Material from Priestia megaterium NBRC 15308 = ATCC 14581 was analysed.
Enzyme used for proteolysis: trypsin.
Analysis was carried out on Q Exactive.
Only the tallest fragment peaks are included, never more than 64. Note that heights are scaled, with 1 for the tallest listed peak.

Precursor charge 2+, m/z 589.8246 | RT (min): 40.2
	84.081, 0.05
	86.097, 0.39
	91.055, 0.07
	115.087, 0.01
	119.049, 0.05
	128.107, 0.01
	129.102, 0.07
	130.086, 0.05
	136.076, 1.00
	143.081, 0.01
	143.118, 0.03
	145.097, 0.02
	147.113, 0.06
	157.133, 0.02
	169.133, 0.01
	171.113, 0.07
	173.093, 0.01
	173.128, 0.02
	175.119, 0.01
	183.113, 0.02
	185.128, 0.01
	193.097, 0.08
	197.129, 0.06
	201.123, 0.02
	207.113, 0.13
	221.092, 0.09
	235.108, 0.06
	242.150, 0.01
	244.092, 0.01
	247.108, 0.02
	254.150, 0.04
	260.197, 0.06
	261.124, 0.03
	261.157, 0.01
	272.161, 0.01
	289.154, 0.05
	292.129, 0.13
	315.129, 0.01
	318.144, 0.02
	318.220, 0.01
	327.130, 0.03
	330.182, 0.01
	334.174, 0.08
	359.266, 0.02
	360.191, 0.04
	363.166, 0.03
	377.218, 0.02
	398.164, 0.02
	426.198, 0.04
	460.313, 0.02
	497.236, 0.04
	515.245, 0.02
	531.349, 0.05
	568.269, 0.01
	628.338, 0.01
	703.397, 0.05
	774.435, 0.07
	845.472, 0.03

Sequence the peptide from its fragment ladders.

The precursor m/z of 589.8246 at charge 2+ translates to a neutral mass of 1177.635 Da.

Reading from the C-terminal end, the y series starts at water plus a proton (19.018):
y1 147.113: +128.095 = K
y2 260.197: +113.084 = L/I
y3 359.266: +99.069 = V
y4 460.313: +101.047 = T
y5 531.349: +71.036 = A
y7 703.397: +172.048 = perhaps D + G (order unknown)
y8 774.435: +71.038 = A
y9 845.472: +71.037 = A
Delta mass, final y ion to intact peptide (MH+): 333.17 = a gap, not read here

The b-ion series, read from the N-terminus, with a start of 1.007 (one proton):
b2 171.113: +170.106 = perhaps A + V, or G + L/I (order unknown)
b3 334.174: +163.061 = Y

That gives [170.106]YAA[172.048]ATVLK; these steps do not settle the rest. L = Leu or Ile.

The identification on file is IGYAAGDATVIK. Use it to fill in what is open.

IG accounts for the 170.106 gap (calc. 170.106).
GD accounts for the 172.048 gap (calc. 172.048).
Total: 1177.634 Da calculated, 1177.635 Da from the precursor.

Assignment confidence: 0.99
Identified fragments: [(147.113, "y1"), (260.197, "y2"), (359.266, "y3"), (460.313, "y4"), (531.349, "y5"), (703.397, "y7"), (774.435, "y8"), (845.472, "y9"), (171.113, "b2"), (334.174, "b3"), (129.102, "y1-H2O"), (130.086, "y1-NH3"), (143.118, "a2"), (115.087, "int AA-CO"), (143.081, "int AA"), (145.097, "int AT-CO"), (173.093, "int AT"), (173.128, "int TV-CO"), (183.113, "int TV-H2O"), (193.097, "int GY-CO"), (201.123, "int TV"), (207.113, "int YA-CO"), (221.092, "int GY"), (235.108, "int YA"), (244.092, "int AGD"), (254.150, "int ATV-H2O"), (272.161, "int ATV"), (292.129, "int GYA"), (315.129, "int AAGD"), (363.166, "int GYAA"), (84.081, "imm(K-NH3)"), (86.097, "imm(L/I)"), (136.076, "imm(Y)")]